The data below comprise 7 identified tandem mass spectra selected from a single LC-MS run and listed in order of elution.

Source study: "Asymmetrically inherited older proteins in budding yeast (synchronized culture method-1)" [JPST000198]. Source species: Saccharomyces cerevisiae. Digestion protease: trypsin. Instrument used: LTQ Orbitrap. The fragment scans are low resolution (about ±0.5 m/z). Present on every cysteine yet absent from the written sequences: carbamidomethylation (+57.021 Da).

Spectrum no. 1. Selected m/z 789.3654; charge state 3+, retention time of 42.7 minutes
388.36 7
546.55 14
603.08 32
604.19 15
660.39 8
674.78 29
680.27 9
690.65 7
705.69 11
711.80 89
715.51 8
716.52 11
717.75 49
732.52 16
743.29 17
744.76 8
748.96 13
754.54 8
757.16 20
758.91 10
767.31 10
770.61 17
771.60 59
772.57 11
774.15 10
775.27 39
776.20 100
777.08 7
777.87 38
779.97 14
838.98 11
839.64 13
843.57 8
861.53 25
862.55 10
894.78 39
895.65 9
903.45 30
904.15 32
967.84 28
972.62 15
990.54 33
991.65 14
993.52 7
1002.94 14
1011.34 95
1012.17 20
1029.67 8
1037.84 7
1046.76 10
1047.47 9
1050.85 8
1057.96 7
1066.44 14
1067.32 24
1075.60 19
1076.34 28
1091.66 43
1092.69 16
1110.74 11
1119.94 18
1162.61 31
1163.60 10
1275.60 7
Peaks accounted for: 388.36 is y3+ +IKK | 732.52 is y6+ +QSE | 861.53 is y7+ +E | 990.54 is y8+ +E | 1091.66 is y9+ +T | 546.55 is y9++ | 603.08 is y10++ +L | 660.39 is y11++ +D | 838.98 is y14++ +NNE | 903.45 is y15++ +E | 967.84 is y16++ +K | 1011.34 is y17++ +S | 674.78 is y17+++ | 1075.60 is y18++ +E | 717.75 is y18+++ | 1047.47 is b9+ | 1162.61 is b10+ +D | 1275.60 is b11+ +L | 1046.76 is b18++ | 1110.74 is b19++ +K | 715.51 is y6-NH3+ | 843.57 is y7-H2O+ | 972.62 is y8-H2O+ | 1029.67 is b9-H2O+ | 862.55 is y7+ isotope | 991.65 is y8+ isotope | 1092.69 is y9+ isotope | 1163.60 is b10+ isotope
Assignment: SEESKENNEDLTEEQSEIKK, 99%

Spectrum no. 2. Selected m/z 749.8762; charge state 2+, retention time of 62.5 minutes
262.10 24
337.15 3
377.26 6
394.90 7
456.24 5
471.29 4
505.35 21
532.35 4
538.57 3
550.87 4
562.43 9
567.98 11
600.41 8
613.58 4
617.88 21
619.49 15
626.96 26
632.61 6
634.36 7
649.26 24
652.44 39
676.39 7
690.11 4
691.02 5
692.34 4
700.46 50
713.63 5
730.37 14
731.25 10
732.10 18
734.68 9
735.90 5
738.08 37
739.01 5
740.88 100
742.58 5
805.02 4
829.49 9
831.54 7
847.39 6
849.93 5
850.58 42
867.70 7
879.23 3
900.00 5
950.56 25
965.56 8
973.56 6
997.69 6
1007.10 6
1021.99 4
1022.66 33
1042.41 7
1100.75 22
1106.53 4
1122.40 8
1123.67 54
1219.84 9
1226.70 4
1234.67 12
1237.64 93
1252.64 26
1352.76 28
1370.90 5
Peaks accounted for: 262.10 is y2+ +DK | 377.26 is y3+ +D | 505.35 is y4+ +K | 652.44 is y5+ +F | 850.58 is y7+ +VV | 965.56 is y8+ +D | 1022.66 is y9+ +G | 1123.67 is y10+ +T | 1252.64 is y11+ +E | 626.96 is y11++ | 700.46 is y12++ +F | 649.26 is b6+ | 847.39 is b8+ +VV | 1237.64 is b11+ +FKD | 619.49 is b11++ | 1352.76 is b12+ +D | 634.36 is y5-H2O+ | 1106.53 is y10-NH3+ | 1234.67 is y11-H2O+ | 617.88 is y11-H2O++ | 730.37 is b7-H2O+ | 829.49 is b8-H2O+ | 1219.84 is b11-H2O+ | 740.88 is parent-H2O++
Assignment: VFETGDVVFKDDK, 99%

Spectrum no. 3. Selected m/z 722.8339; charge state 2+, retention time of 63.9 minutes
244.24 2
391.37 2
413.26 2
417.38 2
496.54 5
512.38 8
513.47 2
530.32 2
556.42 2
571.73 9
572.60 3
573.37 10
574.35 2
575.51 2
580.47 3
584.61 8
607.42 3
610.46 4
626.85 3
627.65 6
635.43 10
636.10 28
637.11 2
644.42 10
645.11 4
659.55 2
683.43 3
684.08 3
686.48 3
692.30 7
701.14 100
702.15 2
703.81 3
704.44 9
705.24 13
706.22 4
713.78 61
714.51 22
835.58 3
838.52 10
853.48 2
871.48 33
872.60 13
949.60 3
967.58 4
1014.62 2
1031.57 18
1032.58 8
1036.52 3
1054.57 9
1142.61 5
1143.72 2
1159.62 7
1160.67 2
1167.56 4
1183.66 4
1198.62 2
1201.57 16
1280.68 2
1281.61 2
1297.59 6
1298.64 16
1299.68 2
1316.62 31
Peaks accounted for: 610.46 is y5+ | 838.52 is y7+ +DL | 967.58 is y8+ +E | 1054.57 is y9+ +S | 1201.57 is y10+ +F | 1316.62 is y11+ +D | 607.42 is b5+ | 835.58 is b7+ +DL | 1298.64 is b11+ | 704.44 is b6-H2O+ | 705.24 is b6-NH3+ | 1280.68 is b11-H2O+ | 1281.61 is b11-NH3+ | 713.78 is parent-H2O++ | 706.22 is b6-NH3+ isotope
Assignment: KDFSEDLNSFDK, 99%

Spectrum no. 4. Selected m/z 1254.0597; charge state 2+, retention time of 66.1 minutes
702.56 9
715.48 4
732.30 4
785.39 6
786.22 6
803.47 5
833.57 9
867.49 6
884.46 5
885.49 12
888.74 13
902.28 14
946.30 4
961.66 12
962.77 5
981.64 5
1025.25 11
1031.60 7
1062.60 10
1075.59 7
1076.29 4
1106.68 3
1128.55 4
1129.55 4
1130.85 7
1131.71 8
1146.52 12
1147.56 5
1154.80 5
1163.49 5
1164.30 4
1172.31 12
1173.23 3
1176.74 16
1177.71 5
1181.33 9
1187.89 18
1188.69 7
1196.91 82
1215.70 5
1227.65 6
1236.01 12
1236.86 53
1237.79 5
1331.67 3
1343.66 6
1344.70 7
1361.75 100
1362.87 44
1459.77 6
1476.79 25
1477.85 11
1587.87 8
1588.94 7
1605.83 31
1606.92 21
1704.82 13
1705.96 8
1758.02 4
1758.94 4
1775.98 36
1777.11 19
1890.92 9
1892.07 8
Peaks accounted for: 702.56 is y6+ | 833.57 is y7+ +M | 961.66 is y9+ +GA | 1062.60 is y10+ +T | 1176.74 is y11+ +N | 1361.75 is y13+ +GQ | 1476.79 is y14+ +D | 1605.83 is y15+ +E | 1704.82 is y16+ +V | 1775.98 is y17+ +A | 888.74 is y17++ | 1890.92 is y18+ +D | 981.64 is y19++ +A | 1025.25 is y20++ +S | 1075.59 is y21++ +T | 1196.91 is y23++ +NQ | 732.30 is b7+ | 902.28 is b9+ +AV | 1031.60 is b10+ +E | 1146.52 is b11+ +D | 1331.67 is b13+ +GQ | 1181.33 is b23++ | 1343.66 is y13-H2O+ | 1344.70 is y13-NH3+ | 1459.77 is y14-NH3+ | 1587.87 is y15-H2O+ | 1758.02 is y17-H2O+ | 715.48 is b7-NH3+ | 785.39 is b8-H2O+ | 884.46 is b9-H2O+ | 885.49 is b9-NH3+ | 1128.55 is b11-H2O+ | 1129.55 is b11-NH3+ | 962.77 is y9+ isotope | 1147.56 is b11+ isotope | 1177.71 is y11+ isotope | 1362.87 is y13+ isotope | 1477.85 is y14+ isotope | 1588.94 is y15-H2O+ isotope | 1606.92 is y15+ isotope | 1705.96 is y16+ isotope | 1777.11 is y17+ isotope | 1892.07 is y18+ isotope
Assignment: DNQTSADAVEDGQNTGAMSHAFIK, 99%

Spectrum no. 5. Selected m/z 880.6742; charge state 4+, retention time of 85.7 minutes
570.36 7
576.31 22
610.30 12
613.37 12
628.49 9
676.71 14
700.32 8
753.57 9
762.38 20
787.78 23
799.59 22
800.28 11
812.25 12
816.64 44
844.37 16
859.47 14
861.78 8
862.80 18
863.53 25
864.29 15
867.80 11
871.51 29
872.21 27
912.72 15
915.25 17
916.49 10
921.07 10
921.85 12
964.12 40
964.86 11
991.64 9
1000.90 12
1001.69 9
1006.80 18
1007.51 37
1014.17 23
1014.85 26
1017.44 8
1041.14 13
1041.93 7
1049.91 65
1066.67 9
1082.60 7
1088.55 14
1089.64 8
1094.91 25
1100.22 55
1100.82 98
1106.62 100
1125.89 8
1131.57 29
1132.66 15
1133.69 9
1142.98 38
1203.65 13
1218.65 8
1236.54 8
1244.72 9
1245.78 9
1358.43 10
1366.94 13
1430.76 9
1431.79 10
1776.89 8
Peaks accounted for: 1203.65 is y11+ | 799.59 is y15++ | 863.53 is y16++ +K | 576.31 is y16+++ | 921.07 is y17++ +D | 1014.17 is y18++ +W | 676.71 is y18+++ | 700.32 is y19+++ +A | 1142.98 is y20++ +W | 762.38 is y20+++ | 964.12 is y25+++ | 1236.54 is b10+ | 1244.72 is b21++ | 1366.94 is b23++ +ED | 1430.76 is b24++ +K | 1106.62 is b28+++ | 613.37 is b5-H2O+ | 859.47 is b7-H2O+ | 1218.65 is b10-H2O+ | 1776.89 is b14-H2O+ | 1049.91 is y19++ or y27+++
Assignment: EEDKEFVNNMWAWDKPVVVNGEDKEIVDGK, 99%

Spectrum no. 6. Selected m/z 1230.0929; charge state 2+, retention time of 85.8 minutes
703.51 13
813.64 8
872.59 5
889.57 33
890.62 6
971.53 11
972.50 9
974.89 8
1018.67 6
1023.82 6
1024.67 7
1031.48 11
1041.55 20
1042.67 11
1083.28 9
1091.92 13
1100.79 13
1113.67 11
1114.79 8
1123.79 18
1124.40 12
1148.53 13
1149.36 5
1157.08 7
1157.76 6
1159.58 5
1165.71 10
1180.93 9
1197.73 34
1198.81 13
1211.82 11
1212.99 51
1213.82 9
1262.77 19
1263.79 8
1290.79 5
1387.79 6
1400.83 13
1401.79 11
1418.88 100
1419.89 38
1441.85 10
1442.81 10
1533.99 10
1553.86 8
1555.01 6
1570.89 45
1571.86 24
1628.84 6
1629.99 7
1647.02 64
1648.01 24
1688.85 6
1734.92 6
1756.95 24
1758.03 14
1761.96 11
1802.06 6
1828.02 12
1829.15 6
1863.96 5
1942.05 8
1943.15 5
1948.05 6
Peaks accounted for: 703.51 is y6+ | 889.57 is y8+ +GE | 1018.67 is y9+ +E | 1165.71 is y10+ +F | 1262.77 is y11+ +P | 1418.88 is y12+ +R | 1533.99 is y13+ +D | 1647.02 is y14+ +L | 1761.96 is y15+ +D | 1948.05 is y16+ +W | 974.89 is y16++ | 1031.48 is y17++ +L | 1123.79 is y19++ +GQ | 1180.93 is y20++ +N | 813.64 is b7+ | 1041.55 is b9+ +LD | 1197.73 is b10+ +R | 1441.85 is b12+ +PF | 1570.89 is b13+ +E | 1756.95 is b15+ +GE | 1828.02 is b16+ +A | 1942.05 is b17+ +N | 1100.79 is b19++ +EE | 1400.83 is y12-H2O+ | 1628.84 is y14-H2O+ | 1629.99 is y14-NH3+ | 1024.67 is b9-NH3+ | 1553.86 is b13-NH3+ | 890.62 is y8+ isotope | 1042.67 is b9+ isotope | 1198.81 is b10+ isotope | 1263.79 is y11+ isotope | 1419.89 is y12+ isotope | 1442.81 is b12+ isotope | 1555.01 is b13-NH3+ isotope | 1571.86 is b13+ isotope | 1648.01 is y14+ isotope | 1758.03 is b15+ isotope | 1829.15 is b16+ isotope | 1943.15 is b17+ isotope
Assignment: VNGQLWDLDRPFEGEANEEIK, 99%

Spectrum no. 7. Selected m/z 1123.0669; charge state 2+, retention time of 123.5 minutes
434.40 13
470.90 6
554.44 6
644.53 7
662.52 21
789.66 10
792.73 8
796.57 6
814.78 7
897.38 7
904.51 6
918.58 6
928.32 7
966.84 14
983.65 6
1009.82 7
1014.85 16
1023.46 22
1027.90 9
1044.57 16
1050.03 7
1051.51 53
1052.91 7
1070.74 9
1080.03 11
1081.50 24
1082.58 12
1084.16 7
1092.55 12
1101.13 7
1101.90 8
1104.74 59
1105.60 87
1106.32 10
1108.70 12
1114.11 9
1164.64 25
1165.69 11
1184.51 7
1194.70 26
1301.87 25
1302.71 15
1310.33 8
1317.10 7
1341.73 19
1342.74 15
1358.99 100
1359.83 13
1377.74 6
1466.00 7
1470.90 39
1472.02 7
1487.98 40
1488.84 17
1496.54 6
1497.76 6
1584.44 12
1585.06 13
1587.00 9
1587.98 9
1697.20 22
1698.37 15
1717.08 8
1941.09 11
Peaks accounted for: 434.40 is y4+ | 662.52 is y6+ +ID | 904.51 is y8+ +EI | 1051.51 is y9+ +F | 1164.64 is y10+ +L | 1301.87 is y11+ +H | 1358.99 is y12+ +G | 1487.98 is y13+ +E | 1587.00 is y14+ +V | 1023.46 is y18++ | 1080.03 is y19++ +L | 1081.50 is b10+ | 1194.70 is b11+ +L | 1341.73 is b12+ +F | 1470.90 is b13+ +E | 792.73 is b14++ +I | 1697.20 is b15+ +I | 1941.09 is b17+ +DE | 644.53 is y6-H2O+ | 1070.74 is y19-H2O++ | 1114.11 is parent-H2O++ | 1082.58 is b10+ isotope | 1165.69 is y10+ isotope | 1302.71 is y11+ isotope | 1342.74 is b12+ isotope | 1359.83 is y12+ isotope | 1472.02 is b13+ isotope | 1488.84 is y13+ isotope | 1587.98 is y14+ isotope | 1698.37 is b15+ isotope
Assignment: SLSLEEVEGHLFEIIDEASK, 99%